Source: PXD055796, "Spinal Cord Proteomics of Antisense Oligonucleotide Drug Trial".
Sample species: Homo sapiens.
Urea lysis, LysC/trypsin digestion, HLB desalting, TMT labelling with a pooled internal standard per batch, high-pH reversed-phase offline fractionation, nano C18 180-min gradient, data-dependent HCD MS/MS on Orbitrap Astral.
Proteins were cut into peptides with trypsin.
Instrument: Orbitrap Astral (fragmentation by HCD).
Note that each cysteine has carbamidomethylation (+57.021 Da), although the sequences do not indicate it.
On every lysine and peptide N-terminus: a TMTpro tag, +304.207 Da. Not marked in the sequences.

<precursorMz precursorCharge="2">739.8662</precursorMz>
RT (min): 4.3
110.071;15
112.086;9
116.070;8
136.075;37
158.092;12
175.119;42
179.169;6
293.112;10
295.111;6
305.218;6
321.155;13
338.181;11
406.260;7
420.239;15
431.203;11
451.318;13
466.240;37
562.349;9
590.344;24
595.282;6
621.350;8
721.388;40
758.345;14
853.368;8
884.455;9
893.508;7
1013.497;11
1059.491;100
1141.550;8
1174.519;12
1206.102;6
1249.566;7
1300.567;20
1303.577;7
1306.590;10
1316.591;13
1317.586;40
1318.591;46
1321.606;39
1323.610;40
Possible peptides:
  DGLMYEQYR - almost certain
Modified residues: only the fixed ones | Elemental formula: C59[13C]7H100N14[15N]2O20S | Calculated mass: 1477.7196 Da | Mass error: -1.2 ppm | Cleavages seen: 7 of 8 | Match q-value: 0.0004 | From protein: Exocyst complex component 3 (EXOC3, O60645) | Protein positions: 153-161 | Protein's organism: Homo sapiens | Order not shown by the fragments: G2-L3
Fragment annotation:
| m/z | ion |
|---|---|
| 175.119 | y1 |
| 338.181 | y2 |
| 466.240 | y3 |
| 595.282 | y4 |
| 758.345 | y5 |
| 1059.491 | y8 |
| 420.239 | b1 |
| 590.344 | b3 |
| 721.388 | b4 |
| 884.455 | b5 |
| 1013.497 | b6 |
| 1141.550 | b7 |
| 158.092 | y1-NH3 |
| 321.155 | y2-NH3 |
| 562.349 | a3 |
| 293.112 | internal YE |
| 295.111 | internal MY |
| 112.086 | R-NH3 immonium |
| 136.075 | Y immonium |